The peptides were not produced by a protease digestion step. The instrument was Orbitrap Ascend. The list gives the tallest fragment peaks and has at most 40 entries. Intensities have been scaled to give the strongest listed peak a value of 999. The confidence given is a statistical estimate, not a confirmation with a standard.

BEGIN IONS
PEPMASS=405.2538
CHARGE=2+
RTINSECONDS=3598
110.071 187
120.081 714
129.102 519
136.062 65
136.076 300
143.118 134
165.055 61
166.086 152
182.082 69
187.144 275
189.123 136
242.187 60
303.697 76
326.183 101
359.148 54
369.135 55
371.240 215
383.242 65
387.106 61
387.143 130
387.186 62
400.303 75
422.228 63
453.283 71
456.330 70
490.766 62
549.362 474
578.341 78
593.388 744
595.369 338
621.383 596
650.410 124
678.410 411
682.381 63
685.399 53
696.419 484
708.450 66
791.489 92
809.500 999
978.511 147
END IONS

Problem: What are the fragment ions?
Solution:
- 189.123: y2 +GL
- 326.183: y3 +H
- 595.369: y5 +RI
- 708.450: y6 +I
- 371.240: b3 +TIR
- 621.383: b5 +IH
- 678.410: b6 +G
- 578.341: y5-NH3
- 187.144: a2
- 593.388: a5
- 650.410: a6
- 809.500: prec
- 110.071: imm. H

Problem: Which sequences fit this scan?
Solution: TIRIHGL
Confidence: very likely

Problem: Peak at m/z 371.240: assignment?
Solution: The m/z 371.240 peak is b3, meaning the first 3 residues (TIR), charge 1+.